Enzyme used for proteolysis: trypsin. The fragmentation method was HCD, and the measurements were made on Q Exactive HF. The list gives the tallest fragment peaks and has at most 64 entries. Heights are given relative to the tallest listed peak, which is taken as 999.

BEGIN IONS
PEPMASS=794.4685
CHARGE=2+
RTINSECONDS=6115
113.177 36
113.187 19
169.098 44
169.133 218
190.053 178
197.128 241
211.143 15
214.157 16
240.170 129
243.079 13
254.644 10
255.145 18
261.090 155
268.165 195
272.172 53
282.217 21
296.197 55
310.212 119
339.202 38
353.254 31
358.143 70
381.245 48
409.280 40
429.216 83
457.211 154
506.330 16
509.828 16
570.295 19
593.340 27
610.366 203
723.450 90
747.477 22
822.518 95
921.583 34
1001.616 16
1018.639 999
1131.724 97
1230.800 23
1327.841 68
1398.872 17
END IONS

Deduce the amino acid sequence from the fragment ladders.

Precursor at m/z 794.4685 and 2+, hence neutral mass 1586.922 Da.

The y series goes from the C-terminus, and its starting value is water plus a proton (19.018):
y2 272.172: +253.154 = possibly P + R (order not shown)
y 610.366: +338.194 = a gap that this step does not resolve
y 723.450: +113.084 = L/I
y 822.518: +99.068 = V
y 921.583: +99.065 = V
y 1018.639: +97.056 = P
y 1131.724: +113.085 = L/I
y 1230.800: +99.076 = V
y 1327.841: +97.041 = P
y 1398.872: +71.031 = A
From the last y ion up to MH+: 189.06 = M(+15.99) with the terminal +42.01

b-ion series, N-terminus onward, starting at 1.007 (a proton):
b1 190.053: +189.046 = M(+15.99) with the terminal +42.01
b2 261.090: +71.037 = A
b3 358.143: +97.053 = P
b4 457.211: +99.068 = V
b5 570.295: +113.084 = L/I

The steps fix (ac)-M(ox)APVLPVVL[338.194 Da][253.154 Da], where a mass stands for residues that they leave open. Leu and Ile weigh the same, so both are written L.

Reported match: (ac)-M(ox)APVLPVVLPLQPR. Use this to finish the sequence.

- PLQ: calculated 338.195, observed 338.194
- PR: calculated 253.154, observed 253.154
Peptide mass: 1586.922 Da (calculated).

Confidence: firm
Peaks accounted for:
mz,ion
169.098,int(AP)
169.133,int(PV-28)
190.053,b1
197.128,int(PV)
211.143,int(LP)
243.079,b2-18
255.145,y2-17
261.090,b2
268.165,int(APV)
272.172,y2
296.197,int(PVV)
310.212,int(PVL)
339.202,int(PLQ)
358.143,b3
409.280,int(VLPV)
429.216,a4
457.211,b4
506.330,int(PVLPV)
509.828,y9^2+
570.295,b5
593.340,y5-17
610.366,y5
723.450,y6
822.518,y7
921.583,y8
1001.616,y9-17
1018.639,y9
1131.724,y10
1230.800,y11
1327.841,y12
1398.872,y13